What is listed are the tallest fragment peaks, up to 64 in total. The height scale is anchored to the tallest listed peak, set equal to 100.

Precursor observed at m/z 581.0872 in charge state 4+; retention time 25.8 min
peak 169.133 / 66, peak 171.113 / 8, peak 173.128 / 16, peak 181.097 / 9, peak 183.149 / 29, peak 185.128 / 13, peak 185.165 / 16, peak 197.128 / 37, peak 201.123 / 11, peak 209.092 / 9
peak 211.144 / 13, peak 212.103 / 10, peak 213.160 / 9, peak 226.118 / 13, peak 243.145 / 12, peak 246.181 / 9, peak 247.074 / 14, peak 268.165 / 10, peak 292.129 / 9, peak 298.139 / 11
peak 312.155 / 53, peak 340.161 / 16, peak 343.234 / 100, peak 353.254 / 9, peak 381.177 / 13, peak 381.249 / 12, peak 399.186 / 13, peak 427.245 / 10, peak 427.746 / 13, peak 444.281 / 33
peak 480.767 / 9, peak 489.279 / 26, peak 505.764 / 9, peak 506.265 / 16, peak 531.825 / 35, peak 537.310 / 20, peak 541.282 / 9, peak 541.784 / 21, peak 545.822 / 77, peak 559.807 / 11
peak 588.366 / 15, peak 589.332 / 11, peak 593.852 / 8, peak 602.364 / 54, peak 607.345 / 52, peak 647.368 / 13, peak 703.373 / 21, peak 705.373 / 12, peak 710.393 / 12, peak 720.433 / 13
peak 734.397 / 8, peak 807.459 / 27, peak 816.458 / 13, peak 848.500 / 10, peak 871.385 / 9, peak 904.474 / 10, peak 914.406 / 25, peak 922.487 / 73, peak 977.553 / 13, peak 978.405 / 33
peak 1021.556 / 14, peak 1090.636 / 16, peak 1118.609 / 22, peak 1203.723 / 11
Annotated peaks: y3 at 343.234, b10++ at 545.822, y8 at 922.487, int PV-CO at 169.133, b11++ at 602.364, int PVD at 312.155, y5 at 607.345, int PV at 197.128, y4 at 444.281, int PI-CO at 183.149, b9++ at 489.279, y10 at 1118.609, b10-NH3++ at 537.310, int PNQ at 340.161, int SI-CO at 173.128, b10 at 1090.636, y9 at 1021.556, int PVDS at 399.186, y6 at 720.433, int PI at 211.144, b9 at 977.553, b2-NH3 at 226.118, b6 at 710.393, b2 at 243.145, int PIGI at 381.249, y5-H2O at 589.332, int SI at 201.123, y10++ at 559.807, b11 at 1203.723, int PN at 212.103, int PIG at 268.165, y8-H2O at 904.474, y2 at 246.181, b9-NH3++ at 480.767, b11-NH3++ at 593.852, int IG at 171.113
Proposed sequence: NKKPNQPIGIIPVDSIYTPVK, 99%
Modified residues: none; Formula: C107H177N27O30; Mass error: +1.8 ppm; Matched intensity: 69%; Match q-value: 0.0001; Species: Thermoclostridium stercorarium; Neutral mass: 2320.320 Da

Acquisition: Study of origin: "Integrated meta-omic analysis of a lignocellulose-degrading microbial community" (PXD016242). Protein digestion was performed with trypsin. Fragment spectra were generated by HCD and measured on Q Exactive.